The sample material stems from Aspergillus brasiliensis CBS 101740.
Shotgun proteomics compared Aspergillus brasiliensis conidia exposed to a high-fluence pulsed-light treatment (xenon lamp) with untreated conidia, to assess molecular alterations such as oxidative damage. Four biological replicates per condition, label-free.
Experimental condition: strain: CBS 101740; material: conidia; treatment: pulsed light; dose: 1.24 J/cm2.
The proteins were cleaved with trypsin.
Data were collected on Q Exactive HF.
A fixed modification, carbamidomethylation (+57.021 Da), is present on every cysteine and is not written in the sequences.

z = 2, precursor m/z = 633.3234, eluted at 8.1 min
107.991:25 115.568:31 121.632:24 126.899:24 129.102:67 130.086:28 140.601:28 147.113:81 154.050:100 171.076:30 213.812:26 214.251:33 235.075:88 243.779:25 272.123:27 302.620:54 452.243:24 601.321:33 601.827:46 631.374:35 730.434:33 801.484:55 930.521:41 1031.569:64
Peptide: SM[+15.9949]TEAVNKIEK (confidence 99%)
Modified residues: oxidation on M2 | Precursor mass error: -0.8 ppm | Matched intensity: 61% | Source protein: Fatty acid synthase subunit beta (ASPBRDRAFT_194025, A0A1L9UV02) | Organism: Aspergillus brasiliensis | Measured neutral mass: 1264.632 Da
Fragment ions:
ion	m/z
y1-18	129.102
y1-17	130.086
y1	147.113
b2-64	171.076
b2	235.075
b3-64	272.123
p-64^2	601.321
p-64^2+i	601.827
y5	631.374
y6	730.434
y7	801.484
y8	930.521
y9	1031.569